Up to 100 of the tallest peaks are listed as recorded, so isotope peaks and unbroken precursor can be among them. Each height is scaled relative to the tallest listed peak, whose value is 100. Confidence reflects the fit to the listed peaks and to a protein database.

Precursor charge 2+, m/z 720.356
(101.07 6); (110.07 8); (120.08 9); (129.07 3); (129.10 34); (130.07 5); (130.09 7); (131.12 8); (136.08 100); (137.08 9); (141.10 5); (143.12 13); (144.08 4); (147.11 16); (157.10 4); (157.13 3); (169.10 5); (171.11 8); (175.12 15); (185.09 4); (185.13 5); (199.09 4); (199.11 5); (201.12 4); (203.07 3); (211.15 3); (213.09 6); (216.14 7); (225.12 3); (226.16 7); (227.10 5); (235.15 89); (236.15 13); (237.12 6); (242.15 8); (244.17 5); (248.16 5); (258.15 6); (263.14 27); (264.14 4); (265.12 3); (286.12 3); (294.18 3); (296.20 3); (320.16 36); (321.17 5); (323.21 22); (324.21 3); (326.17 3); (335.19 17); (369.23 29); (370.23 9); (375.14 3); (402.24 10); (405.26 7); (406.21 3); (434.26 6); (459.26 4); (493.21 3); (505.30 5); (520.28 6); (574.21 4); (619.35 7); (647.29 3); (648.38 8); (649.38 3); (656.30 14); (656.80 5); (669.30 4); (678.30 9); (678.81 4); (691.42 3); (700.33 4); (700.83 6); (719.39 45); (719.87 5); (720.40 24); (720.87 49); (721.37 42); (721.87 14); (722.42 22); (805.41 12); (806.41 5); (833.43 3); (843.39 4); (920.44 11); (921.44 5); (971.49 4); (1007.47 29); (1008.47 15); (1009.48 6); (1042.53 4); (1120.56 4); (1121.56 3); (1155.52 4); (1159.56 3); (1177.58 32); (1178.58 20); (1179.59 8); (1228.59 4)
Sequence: YVGLSDGENAVSTK
Reliability: high
Modifications: none
Calculated mass: 1438.6940 Da
From protein: GTPase (MTG1, Q59UI0)
Residues: 148-161
Protein's organism: Candida albicans
Observed mass: 1438.697 Da
Interpreted peaks:
m/z 147.11: y1
m/z 248.16: y2
m/z 335.19: y3
m/z 434.26: y4
m/z 505.30: y5
m/z 619.35: y6
m/z 805.41: y8
m/z 920.44: y9
m/z 1007.47: y10
m/z 1120.56: y11
m/z 1177.58: y12
m/z 263.14: b2
m/z 320.16: b3
m/z 520.28: b5
m/z 129.10: y1-H2O
m/z 130.09: y1-NH3
m/z 1159.56: y12-H2O
m/z 235.15: a2
m/z 143.12: int(GL-CO)
m/z 157.10: int(VG)
m/z 171.11: int(GL)
m/z 201.12: int(LS)
m/z 203.07: int(SD)
m/z 258.15: int(GLS)
m/z 136.08: immonium Y
m/z 137.08: immonium Y isotope
m/z 236.15: a2 isotope
m/z 264.14: b2 isotope
m/z 321.17: b3 isotope
m/z 806.41: y8 isotope
m/z 921.44: y9 isotope
m/z 1008.47: y10 isotope
m/z 1009.48: y10 2nd isotope
m/z 1121.56: y11 isotope
m/z 1178.58: y12 isotope
m/z 1179.59: y12 2nd isotope

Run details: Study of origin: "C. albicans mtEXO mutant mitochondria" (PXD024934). The sample originates from Candida albicans. The study examines how loss of the main mitochondrial RNA-degrading complex (mtEXO) changes the mitochondrial proteome of Candida albicans. Proteins from mitochondria isolated from mutant and control strains were compared by LC-MS/MS. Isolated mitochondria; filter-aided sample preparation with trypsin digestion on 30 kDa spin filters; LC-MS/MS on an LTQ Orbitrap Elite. Conditions of this sample: material: isolated mitochondria; extract: FASP trypsin digest. Proteins were proteolysed with trypsin. Acquisition: HCD on LTQ Orbitrap Elite.